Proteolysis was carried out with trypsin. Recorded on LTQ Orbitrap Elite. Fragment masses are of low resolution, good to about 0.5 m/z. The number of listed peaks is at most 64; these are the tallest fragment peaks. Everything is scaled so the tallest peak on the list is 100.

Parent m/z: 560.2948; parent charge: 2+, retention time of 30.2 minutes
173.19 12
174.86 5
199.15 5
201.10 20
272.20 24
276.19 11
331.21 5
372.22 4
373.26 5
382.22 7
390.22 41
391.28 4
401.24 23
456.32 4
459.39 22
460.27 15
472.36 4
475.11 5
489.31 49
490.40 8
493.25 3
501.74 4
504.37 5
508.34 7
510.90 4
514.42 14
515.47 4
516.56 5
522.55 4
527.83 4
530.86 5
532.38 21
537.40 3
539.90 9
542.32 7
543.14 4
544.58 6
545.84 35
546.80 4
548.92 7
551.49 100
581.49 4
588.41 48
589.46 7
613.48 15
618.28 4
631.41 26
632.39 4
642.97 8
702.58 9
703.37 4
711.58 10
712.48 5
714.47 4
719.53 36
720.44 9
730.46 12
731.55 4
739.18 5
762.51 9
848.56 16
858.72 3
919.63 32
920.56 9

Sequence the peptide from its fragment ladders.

Neutral precursor mass: 1118.575 Da, from m/z 560.2948 at charge 2+.

y ladder as read from the C-terminus, with water plus a proton (19.018) as the base:
y2 276.19: +257.17 = a gap consistent with A + W, or C(+57.02) + P, or E + K/Q, or R + T
y3 390.22: +114.03 = N
y4 489.31: +99.09 = V
y5 588.41: +99.10 = V
y6 719.53: +131.12 = M
y7 848.56: +129.03 = E
y8 919.63: +71.07 = A
From the last y ion up to MH+: 199.95 = a gap consistent with A + E, or L/I + S, or T + V

b ladder as read from the N-terminus, with a proton (1.007) as the base:
b2 201.10: +200.09 = a gap consistent with A + E, or L/I + S, or T + V
b3 272.20: +71.10 = A
b4 401.24: +129.04 = E
b5 532.38: +131.14 = M
b6 631.41: +99.03 = V
b7 730.46: +99.05 = V
Step from the last b ion to MH+ less water: 371.11 = unidentified residues

Putting the steps together: <gap 200.09>AEMVVN<gap 257.17>. This is not a full sequence.

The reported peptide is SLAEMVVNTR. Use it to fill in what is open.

- SL: calculated 200.116, observed 200.09
- TR: calculated 257.149, observed 257.17
Its calculated mass is 1118.575 Da, and the precursor gives 1118.575.

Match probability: 0.99
Fragment annotation: 173.19 -> a2; 201.10 -> b2; 272.20 -> b3; 276.19 -> y2; 372.22 -> y3-H2O; 390.22 -> y3; 391.28 -> y3 iso1; 401.24 -> b4; 472.36 -> y4-NH3; 489.31 -> y4; 490.40 -> y4 iso1; 532.38 -> b5; 551.49 -> parent-H2O²⁺; 588.41 -> y5; 589.46 -> y5 iso1; 631.41 -> b6; 632.39 -> b6 iso1; 719.53 -> y6; 720.44 -> y6 iso1; 730.46 -> b7; 731.55 -> b7 iso1; 848.56 -> y7; 919.63 -> y8; 920.56 -> y8 iso1